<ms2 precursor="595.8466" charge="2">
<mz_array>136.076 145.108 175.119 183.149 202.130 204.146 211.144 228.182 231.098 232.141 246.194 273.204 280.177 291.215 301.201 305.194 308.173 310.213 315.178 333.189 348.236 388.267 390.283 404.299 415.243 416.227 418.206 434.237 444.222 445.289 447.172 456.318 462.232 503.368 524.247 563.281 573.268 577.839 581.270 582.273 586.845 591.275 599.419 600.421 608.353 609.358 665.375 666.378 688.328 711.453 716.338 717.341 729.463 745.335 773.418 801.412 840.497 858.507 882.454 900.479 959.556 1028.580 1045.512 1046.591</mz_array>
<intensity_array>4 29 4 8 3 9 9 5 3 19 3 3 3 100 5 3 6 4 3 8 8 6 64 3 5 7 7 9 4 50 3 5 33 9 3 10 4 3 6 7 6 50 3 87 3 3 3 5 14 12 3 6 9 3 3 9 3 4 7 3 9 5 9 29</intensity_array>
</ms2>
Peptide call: (+144.10)-STEEPIVK(+144.10)
How sure: 99%
Theoretical neutral mass: 1189.6798 Da
Precursor error: -1.0 ppm
Intensity explained: 71%
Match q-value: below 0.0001
Observed mass: 1189.679 Da
Order not fixed by the main ion series: none
Assignments: 145.11 = whole tag, 183.15 = internal-PI-CO, 204.15 = a1, 211.14 = internal-PI, 231.10 = internal-TE, 232.14 = b1, 273.20 = y1-H2O, 291.22 = y1, 305.19 = a2, 310.21 = internal-PIV, 315.18 = b2-H2O, 333.19 = b2, 390.28 = y2, 434.24 = a3, 444.22 = b3-H2O, 462.23 = b3, 503.37 = y3, 563.28 = a4, 573.27 = b4-H2O, 586.85 = precursor-H2O^2, 591.28 = b4, 600.42 = y4, 688.33 = b5, 711.45 = y5-H2O, 729.46 = y5, 773.42 = a6, 801.41 = b6, 840.50 = y6-H2O, 858.51 = y6, 900.48 = b7, 959.56 = y7

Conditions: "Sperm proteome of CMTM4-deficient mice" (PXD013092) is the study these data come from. Sampled organism(s): Mus musculus. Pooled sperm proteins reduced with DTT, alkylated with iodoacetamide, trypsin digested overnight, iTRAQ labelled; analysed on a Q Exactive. Protein cleavage by trypsin. The instrument used was Q Exactive.